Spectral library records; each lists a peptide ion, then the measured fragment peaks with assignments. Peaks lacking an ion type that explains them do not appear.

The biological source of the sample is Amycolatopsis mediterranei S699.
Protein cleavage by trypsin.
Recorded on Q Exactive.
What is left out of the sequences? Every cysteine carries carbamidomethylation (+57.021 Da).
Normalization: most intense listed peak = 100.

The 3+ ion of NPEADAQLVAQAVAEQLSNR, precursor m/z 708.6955
171.113 9 internal VA
175.119 9 y1
200.103 49 internal AQ
289.160 12 y2
376.193 45 y3
489.275 31 y4
617.335 31 y5
726.300 68 b7
746.379 64 y6
817.413 100 y7
839.387 68 b8
916.482 67 y8
938.454 15 b9
987.521 55 y9
1115.583 17 y10
1186.617 13 y11
1187.613 17 y11 isotope
Certainty: 0.99

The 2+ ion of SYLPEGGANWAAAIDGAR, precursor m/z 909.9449
223.107 18 a2
227.102 11 internal PE
251.102 62 b2
303.176 37 y3
602.322 14 y6
673.359 18 y7
728.353 100 y15 2+
744.396 13 y8
930.481 30 y9
1044.516 19 y10
1229.593 41 y13
1455.699 59 y15
Certainty: 0.99

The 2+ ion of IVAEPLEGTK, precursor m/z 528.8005
84.081 4 imm K-NH3
86.097 100 imm L/I
129.102 9 y1-H2O
143.118 3 internal VA-CO
147.113 4 y1
171.112 3 internal VA
173.092 4 internal AE-CO
183.149 3 internal PL-CO
185.165 86 a2
201.087 4 internal AE
211.143 4 internal PL
213.159 32 b2
284.195 8 b3
300.156 2 internal VAE
305.181 13 y3
322.684 5 y6 2+
340.187 6 internal EPL
397.208 3 internal VAEP
416.213 3 y4-H2O
434.223 8 y4
498.256 3 internal PLEGT
626.353 5 y6-H2O
644.361 58 y6
755.390 5 y7-H2O
773.405 7 y7
844.440 73 y8
943.507 10 y9
Certainty: 0.99

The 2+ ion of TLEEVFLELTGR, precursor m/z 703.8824
120.080 11 imm F
187.144 100 a2
215.139 46 b2
344.178 14 b3
575.318 36 y5
688.396 39 y6
835.465 77 y7
934.527 16 y8
1063.565 41 y9
1192.612 41 y10
Certainty: 0.99